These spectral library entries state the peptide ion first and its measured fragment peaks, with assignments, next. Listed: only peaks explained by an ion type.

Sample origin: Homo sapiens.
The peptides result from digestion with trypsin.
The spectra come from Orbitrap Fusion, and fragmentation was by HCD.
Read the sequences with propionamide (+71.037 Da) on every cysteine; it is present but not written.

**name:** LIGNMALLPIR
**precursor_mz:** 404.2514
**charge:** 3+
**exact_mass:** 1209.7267
- 86.097 / 1.00 (immonium L/I)
- 385.257 / 0.55 (y3)
- 175.120 / 0.26 (y1)
- 498.342 / 0.22 (y4)
- 611.427 / 0.17 (y5)
- 104.054 / 0.17 (immonium M)
- 199.182 / 0.15 (a2)
- 183.150 / 0.12 (int(LP-CO))
- 227.177 / 0.09 (b2)
- 368.228 / 0.09 (y3-NH3)
- 398.242 / 0.08 (b4)
- 288.203 / 0.06 (y2)
- 211.145 / 0.06 (int(LP))
- 172.073 / 0.05 (int(GN))
- 682.460 / 0.05 (y6)
- 583.293 / 0.05 (b6-NH3)
- 271.177 / 0.05 (y2-NH3)
- 285.155 / 0.04 (int(IGN))
- 600.322 / 0.04 (b6)
- 303.114 / 0.04 (int(GNM))
- 416.197 / 0.03 (int(IGNM))
- 158.093 / 0.03 (y1-NH3)
- 374.152 / 0.03 (int(GNMA))
- 203.086 / 0.03 (int(MA))
- 193.133 / 0.03 (y3(2+))
- 529.284 / 0.02 (b5)
- 367.248 / 0.02 (y3-H2O)
Assignment confidence: firm, 99%

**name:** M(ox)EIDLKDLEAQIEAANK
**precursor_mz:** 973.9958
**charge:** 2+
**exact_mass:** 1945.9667
- 277.086 / 1.00 (b2)
- 505.198 / 0.92 (b4)
- 390.170 / 0.75 (b3)
- 1201.603 / 0.68 (y11)
- 261.157 / 0.66 (y2)
- 403.230 / 0.62 (y4)
- 332.194 / 0.53 (y3)
- 532.271 / 0.49 (y5)
- 1329.705 / 0.47 (y12)
- 244.130 / 0.46 (y2-NH3)
- 441.199 / 0.45 (b4-CH4SO)
- 147.113 / 0.36 (y1)
- 941.991 / 0.36 (prec-CH4SO(2+))
- 844.454 / 0.34 (y8)
- 213.088 / 0.33 (b2-CH4SO)
- 773.411 / 0.30 (y7)
- 249.092 / 0.30 (a2)
Assignment confidence: firm, 99%